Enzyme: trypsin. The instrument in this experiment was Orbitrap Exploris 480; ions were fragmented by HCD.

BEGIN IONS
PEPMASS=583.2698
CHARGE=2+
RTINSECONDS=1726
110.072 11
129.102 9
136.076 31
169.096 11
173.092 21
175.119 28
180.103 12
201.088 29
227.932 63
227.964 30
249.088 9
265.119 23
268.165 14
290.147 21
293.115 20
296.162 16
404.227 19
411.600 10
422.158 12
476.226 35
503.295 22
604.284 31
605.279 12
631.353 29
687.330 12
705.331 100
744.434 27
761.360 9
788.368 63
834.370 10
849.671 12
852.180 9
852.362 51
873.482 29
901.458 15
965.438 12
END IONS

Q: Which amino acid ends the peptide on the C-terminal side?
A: It is arginine (R).

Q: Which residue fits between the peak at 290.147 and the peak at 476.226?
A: Between the peaks lies a gap of 186.079, matching tryptophan (W), for which the residue mass is 186.079.

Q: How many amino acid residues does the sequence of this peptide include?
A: 9 residues.

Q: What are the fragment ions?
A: 175.119 is y1, 290.147 is y2, 476.226 is y3, 604.284 is y4, 705.331 is y5, 852.362 is y6, 201.088 is b2, 788.368 is y6-64, 901.458 is y7-64, 296.162 is b3-18, 173.092 is a2

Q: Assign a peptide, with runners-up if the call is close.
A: EAIM(+15.99)TQWDR
How sure: 99%
Probably mixed in: YEELQVTAGR, 2+, precursor 583.30. Ions: 293.115 is b2, 404.227 is y4, 422.158 is b3, 503.295 is y5, 631.353 is y6, 744.434 is y7, 873.482 is y8